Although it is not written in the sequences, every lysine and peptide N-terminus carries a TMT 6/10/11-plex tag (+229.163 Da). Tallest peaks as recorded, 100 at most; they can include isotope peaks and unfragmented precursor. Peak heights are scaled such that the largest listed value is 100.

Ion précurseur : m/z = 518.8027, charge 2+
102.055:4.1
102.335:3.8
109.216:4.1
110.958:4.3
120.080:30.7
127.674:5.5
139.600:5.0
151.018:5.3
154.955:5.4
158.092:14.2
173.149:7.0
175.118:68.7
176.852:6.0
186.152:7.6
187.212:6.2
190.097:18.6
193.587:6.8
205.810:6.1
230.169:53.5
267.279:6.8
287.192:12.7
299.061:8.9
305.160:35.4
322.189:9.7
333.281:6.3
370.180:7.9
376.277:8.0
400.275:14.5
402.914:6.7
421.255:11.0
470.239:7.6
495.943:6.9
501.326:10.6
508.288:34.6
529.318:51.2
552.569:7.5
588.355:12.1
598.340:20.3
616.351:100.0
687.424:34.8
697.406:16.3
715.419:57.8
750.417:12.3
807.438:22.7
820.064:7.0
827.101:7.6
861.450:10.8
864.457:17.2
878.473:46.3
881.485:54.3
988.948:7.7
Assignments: 175.118 (y1), 322.189 (y2), 421.255 (y3), 508.288 (y4), 750.417 (y6), 287.192 (b1), 400.275 (b2), 529.318 (b3), 616.351 (b4), 715.419 (b5), 158.092 (y1-NH3), 305.160 (y2-NH3), 598.340 (b4-H2O), 697.406 (b5-H2O), 501.326 (a3), 588.355 (a4), 687.424 (a5), 102.055 (imm(E)), 120.080 (imm(F)), 230.169 (intact tag)
Candidate: GLESVFR (0.99)
Chemical formula: C44[13C]4H78N11[15N]O13 | Backbone bonds with an ion: 6 of 6 | Protein's organism: Canis lupus | Precursor neutral mass: 1035.591 Da | Order not shown by the fragments: none

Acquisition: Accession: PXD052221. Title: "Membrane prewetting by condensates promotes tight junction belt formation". Organism(s): Canis lupus familiaris. Conditions of this sample: strain: MDCK-II. Proteins were digested with trypsin. Analysis was carried out on Orbitrap Fusion Lumos.